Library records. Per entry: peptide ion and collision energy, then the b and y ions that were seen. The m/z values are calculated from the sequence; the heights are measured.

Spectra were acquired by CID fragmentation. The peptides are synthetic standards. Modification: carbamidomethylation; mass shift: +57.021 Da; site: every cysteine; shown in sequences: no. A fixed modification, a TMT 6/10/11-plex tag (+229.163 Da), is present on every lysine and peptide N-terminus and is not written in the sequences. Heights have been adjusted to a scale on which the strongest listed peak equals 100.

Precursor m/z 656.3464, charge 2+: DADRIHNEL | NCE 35
344.185[3%] "b4++"
345.197[21%] "b1+"
375.187[1%] "y3+"
400.727[1%] "b5++"
416.234[4%] "b2+"
448.733[3%] "y7++"
469.256[24%] "b6++"
512.246[14%] "y4+"
526.278[36%] "b7++"
531.261[61%] "b3+"
590.799[100%] "b8++"
625.330[14%] "y5+"
687.362[11%] "b4+"
781.432[49%] "y6+"
800.446[7%] "b5+"
896.458[5%] "y7+"
937.505[4%] "b6+"
967.496[22%] "y8+"

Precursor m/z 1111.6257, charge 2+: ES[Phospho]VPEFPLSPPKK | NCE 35
359.213[2%] "b1+"
376.276[2%] "y1+"
526.211[2%] "b2+"
612.908[1%] "y7++"
625.280[3%] "b3+"
733.534[2%] "y2+"
799.490[3%] "y10++"
830.586[3%] "y3+"
849.024[2%] "y11++"
851.375[3%] "b5+"
923.991[100%] "b12++"
927.639[34%] "y4+"
932.523[1%] "y12++"
998.443[9%] "b6+"
1014.671[11%] "y5+"
1208.580[3%] "b8+"
1224.808[19%] "y7+"
1371.876[5%] "y8+"
1597.972[25%] "y10+"
1697.040[3%] "y11+"
1846.976[1%] "b12+"

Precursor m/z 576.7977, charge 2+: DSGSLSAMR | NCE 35
175.119[26%] "y1+"
306.159[4%] "y2+"
332.676[1%] "y6++"
345.197[68%] "b1+"
361.187[3%] "y7++"
377.197[10%] "y3+"
404.703[12%] "y8++"
432.229[14%] "b2+"
464.229[12%] "y4+"
489.251[17%] "b3+"
664.345[12%] "y6+"
689.367[33%] "b5+"
721.366[30%] "y7+"
776.399[52%] "b6+"
808.398[100%] "y8+"
847.436[98%] "b7+"
978.476[64%] "b8+"

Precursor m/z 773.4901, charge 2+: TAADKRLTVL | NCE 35
331.218[5%] "b1+"
402.255[4%] "b2+"
473.292[4%] "b3+"
479.834[100%] "y6++"
537.348[2%] "y7++"
551.343[11%] "b6++"
572.866[1%] "y8++"
588.319[92%] "b4+"
601.403[3%] "y5+"
607.885[7%] "b7++"
658.409[24%] "b8++"
707.943[43%] "b9++"
945.577[2%] "b5+"
958.661[96%] "y6+"
1073.688[4%] "y7+"
1144.725[4%] "y8+"
1215.762[6%] "y9+"

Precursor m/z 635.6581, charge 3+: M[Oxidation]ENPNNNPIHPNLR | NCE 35
250.153[2%] "y4++"
288.203[2%] "y2+"
318.682[15%] "y5++"
375.224[3%] "y6++"
377.206[2%] "b1+"
402.246[3%] "y3+"
423.751[32%] "y7++"
480.772[11%] "y8++"
499.299[100%] "y4+"
506.248[6%] "b2+"
537.794[11%] "y9++"
594.815[9%] "y10++"
620.291[38%] "b3+"
643.342[2%] "y11++"
700.363[4%] "y12++"
703.838[47%] "b10++"
749.442[7%] "y6+"
752.364[3%] "b11++"
764.884[2%] "y13++"
809.386[2%] "b12++"
831.387[10%] "b5+"
846.494[50%] "y7+"
865.928[7%] "b13++"
945.430[8%] "b6+"
960.537[9%] "y8+"
1059.473[18%] "b7+"
1074.580[3%] "y9+"
1188.623[2%] "y10+"
1269.609[8%] "b9+"

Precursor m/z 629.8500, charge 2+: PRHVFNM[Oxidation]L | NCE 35
279.137[8%] "y2+"
360.229[8%] "b4++"
388.692[2%] "y6++"
393.180[10%] "y3+"
433.764[22%] "b5++"
466.742[3%] "y7++"
483.324[23%] "b2+"
490.785[100%] "b6++"
540.249[23%] "y4+"
564.303[85%] "b7++"
620.383[83%] "b3+"
639.317[2%] "y5+"
719.451[40%] "b4+"
776.376[12%] "y6+"
866.520[29%] "b5+"
932.477[1%] "y7+"
980.563[12%] "b6+"

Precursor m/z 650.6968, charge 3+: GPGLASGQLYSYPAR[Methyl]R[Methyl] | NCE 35
189.135[6%] "y1+"
264.174[4%] "y4++"
287.192[7%] "b1+"
345.706[5%] "y5++"
359.251[2%] "y2+"
389.222[4%] "y6++"
430.288[1%] "y3+"
441.266[9%] "b3+"
470.754[5%] "y7++"
527.341[17%] "y4+"
554.350[28%] "b4+"
591.325[4%] "y9++"
619.836[12%] "y10++"
625.387[35%] "b5+"
663.352[3%] "y11++"
690.405[5%] "y5+"
698.870[6%] "y12++"
712.419[15%] "b6+"
755.412[4%] "y13++"
769.441[12%] "b7+"
777.437[8%] "y6+"
783.923[3%] "y14++"
832.449[32%] "y15++"
881.478[36%] "b15++"
897.499[100%] "b8+"
940.500[4%] "y7+"
1010.583[19%] "b9+"
1173.646[3%] "b10+"
1260.679[3%] "b11+"
1423.742[4%] "b12+"

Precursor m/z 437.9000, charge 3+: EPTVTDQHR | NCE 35
156.593[2%] "y2++"
175.119[23%] "y1+"
220.622[9%] "y3++"
278.135[9%] "y4++"
312.178[13%] "y2+"
359.213[12%] "b1+"
378.193[14%] "y6++"
440.236[2%] "y3+"
456.266[2%] "b2+"
477.244[10%] "y8++"
555.263[40%] "y4+"
557.313[51%] "b3+"
569.291[18%] "b8++"
656.382[100%] "b4+"
755.379[4%] "y6+"
757.429[4%] "b5+"
872.456[6%] "b6+"
1000.515[2%] "b7+"